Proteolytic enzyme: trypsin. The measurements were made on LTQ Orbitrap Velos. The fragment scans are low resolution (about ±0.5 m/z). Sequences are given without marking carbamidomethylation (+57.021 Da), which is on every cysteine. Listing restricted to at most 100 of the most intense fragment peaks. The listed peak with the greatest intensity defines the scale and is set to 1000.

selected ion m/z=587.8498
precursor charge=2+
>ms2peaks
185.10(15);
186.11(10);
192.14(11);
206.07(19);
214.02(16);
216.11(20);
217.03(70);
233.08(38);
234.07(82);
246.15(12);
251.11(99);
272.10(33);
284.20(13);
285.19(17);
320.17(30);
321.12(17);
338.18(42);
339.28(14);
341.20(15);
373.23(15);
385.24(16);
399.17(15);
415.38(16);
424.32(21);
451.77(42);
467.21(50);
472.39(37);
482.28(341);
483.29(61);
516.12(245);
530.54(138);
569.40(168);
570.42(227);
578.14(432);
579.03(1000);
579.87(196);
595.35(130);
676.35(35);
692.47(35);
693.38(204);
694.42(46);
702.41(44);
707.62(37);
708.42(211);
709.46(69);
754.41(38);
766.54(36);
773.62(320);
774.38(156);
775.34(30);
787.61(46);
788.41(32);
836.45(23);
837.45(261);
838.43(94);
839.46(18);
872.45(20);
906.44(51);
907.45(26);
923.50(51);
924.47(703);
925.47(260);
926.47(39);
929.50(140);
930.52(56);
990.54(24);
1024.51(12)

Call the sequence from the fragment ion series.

For precursor m/z 587.8498 and charge 2+: neutral mass 1173.685 Da.

With water plus a proton (19.018) as the starting point, the y ladder from the C-terminus reads:
y 185.10: +166.08 = an unassigned stretch
y 385.24: +200.14 = possibly A + E, or L/I + S, or T + V (order not shown)
y 482.28: +97.04 = P
y 595.35: +113.07 = L/I
y 708.42: +113.07 = L/I
y 837.45: +129.03 = E
y 924.47: +87.02 = S
Delta (MH+ - last y): 250.22 = possibly H + L/I, or S + Y (order not shown)

The b-ion series, read from the N-terminus, with a start of 1.007 (one proton):
b2 251.11: +250.10 = possibly H + L/I, or S + Y (order not shown)
b3 338.18: +87.07 = S
b4 467.21: +129.03 = E
b6 693.38: +226.17 = possibly E + P, or L/I + L/I (order not shown)
b 990.54: +297.16 = possibly C(+57.02) + H (order not shown)
Mass difference, last b ion to MH+ minus H2O: 166.14 = an unassigned stretch

The steps fix [250.10 Da]SELLP[200.14 Da][166.08 Da], where a mass stands for residues that they leave open. L stands for leucine or isoleucine, which have the same mass.

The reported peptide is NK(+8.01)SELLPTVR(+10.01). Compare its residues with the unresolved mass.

250.10 Da is NK(+8.01), whose residues add up to 250.152.
200.14 Da is TV, whose residues add up to 200.116.
166.08 Da is R(+10.01), whose residues add up to 166.109.
The peptide's calculated mass is 1173.684 Da.

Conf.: 0.99
Labelled peaks: y1 at 185.10 | y3 at 385.24 | y4 at 482.28 | y5 at 595.35 | y6 at 708.42 | y7 at 837.45 | y8 at 924.47 | b2 at 251.11 | b3 at 338.18 | b4 at 467.21 | b6 at 693.38 | b9 at 990.54 | y8-H2O at 906.44 | b2-H2O at 233.08 | b2-NH3 at 234.07 | b3-H2O at 320.17 | b6-NH3 at 676.35 | prec-H2O^2 at 579.03 | y4 iso1 at 483.29 | b6 iso1 at 694.42 | y6 iso1 at 709.46 | y7 iso1 at 838.43 | y8 iso1 at 925.47